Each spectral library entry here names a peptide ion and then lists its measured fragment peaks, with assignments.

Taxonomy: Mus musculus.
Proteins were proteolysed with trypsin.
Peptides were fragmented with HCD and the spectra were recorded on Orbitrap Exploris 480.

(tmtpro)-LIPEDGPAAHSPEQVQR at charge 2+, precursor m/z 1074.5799
175.120,71 = y1
226.605,19
226.613,81
230.172,57
233.182,31
303.179,24 = y2
304.232,21
305.216,125 = whole tag
355.164,29 = internal PEQ
390.306,196 = a1
402.248,19 = y3
417.298,26
418.301,910 = b1
503.391,110 = a2
521.250,29
530.308,113 = y4
531.386,670 = b2
639.329,28
739.379,19 = y6-NH3
756.405,133 = y6
757.481,29 = b4
775.343,36
809.390,31 = y15++
809.891,77
843.437,112 = y7
862.374,31
866.434,22
872.512,175 = b5
929.532,21 = b6
963.471,20 = y8-NH3
980.497,90 = y8
981.500,97 = y8 M+1
1051.535,40 = y9
1052.538,50 = y9 M+1
1066.076,31
1097.623,20 = b8
1168.661,27 = b9
1219.627,40 = y11
1220.628,78
1259.628,58 = y12-NH3
1260.623,70 = y12-NH3 M+1
1276.647,596 = y12
1277.650,999
1306.725,25
1375.653,25
1391.677,42 = y13
1392.676,106
1444.664,24
1462.674,22
1521.723,42
1558.745,33
1600.759,59 = y15-NH3
1601.752,73 = y15-NH3 M+1
1617.773,253 = y15
1618.775,941
1730.857,30 = y16
1731.859,161
1844.945,28
1919.988,23
1970.991,29
1977.013,29
1987.018,67
1988.018,145
1992.026,99
Match probability: 99%